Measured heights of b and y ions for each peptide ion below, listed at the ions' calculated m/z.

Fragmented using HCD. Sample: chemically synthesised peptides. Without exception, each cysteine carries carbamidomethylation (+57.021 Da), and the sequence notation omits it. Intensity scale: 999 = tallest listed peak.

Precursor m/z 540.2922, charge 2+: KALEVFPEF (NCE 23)
[166.086, 698] = y1
[200.139, 9] = b2
[295.129, 47] = y2
[313.223, 32] = b3
[344.705, 19] = b6(2+)
[392.182, 782] = y3
[393.231, 101] = b7(2+)
[442.266, 48] = b4
[457.753, 99] = b8(2+)
[539.250, 352] = y4
[541.334, 384] = b5
[638.318, 17] = y5
[688.403, 999] = b6
[785.456, 85] = b7
[880.445, 3] = y7
[914.498, 797] = b8

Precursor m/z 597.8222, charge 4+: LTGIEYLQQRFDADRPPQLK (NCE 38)
[147.113, 612] = y1
[215.139, 602] = b2
[260.197, 168] = y2
[272.160, 202] = b3
[369.735, 86] = y6(2+)
[462.767, 162] = y8(2+)
[533.618, 53] = y13(3+)
[571.313, 102] = y14(3+)
[582.361, 285] = y5
[625.667, 94] = y15(3+)
[668.681, 150] = y16(3+)
[671.865, 97] = y11(2+)
[710.364, 62] = b18(3+)
[725.383, 57] = y18(3+)
[735.894, 194] = y12(2+)
[738.462, 274] = y6
[799.924, 477] = y13(2+)
[856.466, 727] = y14(2+)
[924.526, 183] = y8
[937.997, 768] = y15(2+)
[1002.518, 999] = y16(2+)

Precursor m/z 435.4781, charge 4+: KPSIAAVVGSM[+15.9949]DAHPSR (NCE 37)
[157.097, 48] = b3(2+)
[175.119, 215] = y1
[226.155, 105] = b2
[248.635, 65] = y4(2+)
[249.158, 11] = b5(2+)
[262.151, 65] = y2
[284.154, 68] = y5(2+)
[313.187, 27] = b3
[341.667, 48] = y6(2+)
[359.204, 999] = y3
[412.255, 42] = b9(2+)
[415.185, 85] = y7(2+)
[426.271, 66] = b4
[458.701, 63] = y8(2+)
[487.211, 164] = y9(2+)
[496.263, 335] = y4
[536.746, 39] = y10(2+)
[567.300, 300] = y5
[568.345, 480] = b6
[667.414, 298] = b7
[682.327, 261] = y6
[829.362, 19] = y7
[916.394, 13] = y8
[973.416, 24] = y9